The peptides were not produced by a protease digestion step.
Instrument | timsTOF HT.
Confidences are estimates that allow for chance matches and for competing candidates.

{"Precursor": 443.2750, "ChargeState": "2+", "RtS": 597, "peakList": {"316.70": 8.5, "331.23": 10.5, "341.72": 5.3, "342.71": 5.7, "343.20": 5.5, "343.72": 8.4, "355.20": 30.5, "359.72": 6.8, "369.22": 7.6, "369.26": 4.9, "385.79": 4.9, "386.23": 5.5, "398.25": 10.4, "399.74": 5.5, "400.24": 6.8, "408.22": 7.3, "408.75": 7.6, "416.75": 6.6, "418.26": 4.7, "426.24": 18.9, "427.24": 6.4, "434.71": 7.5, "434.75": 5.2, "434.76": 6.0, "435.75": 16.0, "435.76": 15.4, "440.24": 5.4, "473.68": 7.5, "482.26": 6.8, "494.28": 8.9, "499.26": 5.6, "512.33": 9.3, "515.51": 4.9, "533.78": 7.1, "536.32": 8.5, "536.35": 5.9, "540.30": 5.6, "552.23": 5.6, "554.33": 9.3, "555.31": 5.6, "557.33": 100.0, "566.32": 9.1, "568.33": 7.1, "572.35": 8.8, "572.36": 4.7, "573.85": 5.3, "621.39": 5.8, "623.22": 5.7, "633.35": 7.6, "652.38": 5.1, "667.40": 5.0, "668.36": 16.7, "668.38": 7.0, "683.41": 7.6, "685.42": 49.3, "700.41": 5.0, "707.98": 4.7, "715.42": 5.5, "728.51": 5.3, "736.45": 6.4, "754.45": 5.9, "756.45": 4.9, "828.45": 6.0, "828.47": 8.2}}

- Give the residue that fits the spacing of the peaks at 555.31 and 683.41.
  The spacing of 128.10 matches lysine (K), whose residue mass is 128.09.

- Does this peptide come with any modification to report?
  No, there is none to report.

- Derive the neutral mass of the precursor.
  Mass (neutral) 884.535 Da, computed as (m/z − 1.00728) × 2.

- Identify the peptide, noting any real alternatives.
  SLKPEKAL, probability 98%

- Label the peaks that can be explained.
  y3 = 331.23; y5 = 557.33; y6 = 685.42; b5 = 555.31; b6 = 683.41; b7 = 754.45; y5-NH3 = 540.30; parent-NH3++ = 434.76; KPE internal = 355.20

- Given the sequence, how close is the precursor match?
  From the calculated m/z, 443.2738, an error of +2.6 ppm follows.